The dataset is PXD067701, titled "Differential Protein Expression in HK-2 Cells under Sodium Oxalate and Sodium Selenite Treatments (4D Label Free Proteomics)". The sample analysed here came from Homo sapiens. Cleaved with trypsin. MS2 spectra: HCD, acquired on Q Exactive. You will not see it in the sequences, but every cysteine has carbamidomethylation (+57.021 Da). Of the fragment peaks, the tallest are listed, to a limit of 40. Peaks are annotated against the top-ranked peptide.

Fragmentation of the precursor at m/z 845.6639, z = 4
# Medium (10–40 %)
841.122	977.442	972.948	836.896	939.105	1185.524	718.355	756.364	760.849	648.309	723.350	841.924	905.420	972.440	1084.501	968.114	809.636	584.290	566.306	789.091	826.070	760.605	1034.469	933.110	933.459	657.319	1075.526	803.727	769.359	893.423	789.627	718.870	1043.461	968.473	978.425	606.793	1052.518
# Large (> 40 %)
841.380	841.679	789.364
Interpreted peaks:
584.290 y5
972.440 y8
1043.461 y9
718.355 y13++
977.442 y17++
1084.501 y19++
723.350 y19+++
905.420 b8
1075.526 b10
606.793 b11++
657.319 b12++
972.948 b17++
648.309 b12-H2O++
841.380 parent-NH3++++
Best match: IIDHSHSDGLHTIHEHDLHAAAHNHHGENK
Probability correct: 0.90
Molecular formula: C143H211N51O46
Calculated monoisotopic mass: 3378.5739 Da
Mass error: +15.5 ppm
Share of listed intensity explained: 38%
Cleavages seen: 9 of 29
Taxon: Homo sapiens